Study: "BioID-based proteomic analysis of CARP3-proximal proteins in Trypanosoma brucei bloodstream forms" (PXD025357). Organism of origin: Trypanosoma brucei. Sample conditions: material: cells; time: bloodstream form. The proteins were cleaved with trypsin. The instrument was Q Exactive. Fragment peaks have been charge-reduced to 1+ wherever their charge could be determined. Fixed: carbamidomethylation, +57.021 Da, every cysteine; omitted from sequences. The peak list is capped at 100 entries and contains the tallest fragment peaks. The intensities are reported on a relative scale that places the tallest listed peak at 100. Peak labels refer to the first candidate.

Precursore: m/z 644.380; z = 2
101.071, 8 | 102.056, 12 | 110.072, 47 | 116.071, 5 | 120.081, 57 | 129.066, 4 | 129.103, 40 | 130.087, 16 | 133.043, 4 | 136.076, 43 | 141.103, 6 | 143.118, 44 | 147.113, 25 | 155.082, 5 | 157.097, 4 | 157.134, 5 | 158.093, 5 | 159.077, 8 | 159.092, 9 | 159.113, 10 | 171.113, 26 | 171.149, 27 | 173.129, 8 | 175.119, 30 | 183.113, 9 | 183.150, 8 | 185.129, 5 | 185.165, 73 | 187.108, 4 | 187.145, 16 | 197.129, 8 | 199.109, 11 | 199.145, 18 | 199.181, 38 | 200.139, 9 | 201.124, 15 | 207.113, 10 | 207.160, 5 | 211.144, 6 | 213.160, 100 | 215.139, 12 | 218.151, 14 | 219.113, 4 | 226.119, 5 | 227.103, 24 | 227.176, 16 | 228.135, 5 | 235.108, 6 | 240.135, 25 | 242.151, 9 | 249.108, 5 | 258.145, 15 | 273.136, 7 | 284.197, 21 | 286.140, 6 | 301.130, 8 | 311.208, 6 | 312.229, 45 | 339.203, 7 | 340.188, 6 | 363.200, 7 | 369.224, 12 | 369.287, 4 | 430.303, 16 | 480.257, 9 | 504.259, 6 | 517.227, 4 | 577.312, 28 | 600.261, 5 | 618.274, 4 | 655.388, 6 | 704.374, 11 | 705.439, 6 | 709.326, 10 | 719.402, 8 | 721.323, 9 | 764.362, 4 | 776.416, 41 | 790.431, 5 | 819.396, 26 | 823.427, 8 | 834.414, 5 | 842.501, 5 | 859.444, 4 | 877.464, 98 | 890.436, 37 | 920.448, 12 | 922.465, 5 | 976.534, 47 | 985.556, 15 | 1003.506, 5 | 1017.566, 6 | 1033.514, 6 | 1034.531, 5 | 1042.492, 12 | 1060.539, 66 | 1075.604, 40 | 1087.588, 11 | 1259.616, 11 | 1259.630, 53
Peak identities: 147.11 y_1, 430.30 y_4, 719.40 y_7, 776.42 y_8, 877.46 y_9, 976.53 y_10, 1075.60 y_11, 213.16 b_2, 312.23 b_3, 129.10 y_1-H2O, 130.09 y_1-NH3, 480.26 y_10-NH3++, 185.17 a_2, 240.14 int VTG-H2O, 258.15 int VTG, 284.20 int GLI, 286.14 int DGL
Possible peptides:
* LVVVTGSSDGLIK 99%
Modifications: none | Formula: C57H102N14O19 | Bonds covered: 7 of 12 | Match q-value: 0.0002 | Protein match: Small-subunit processome Utp12 domain-containing protein (Tb07.5F10.310, Q57UQ2) | Measured neutral mass: 1286.745 Da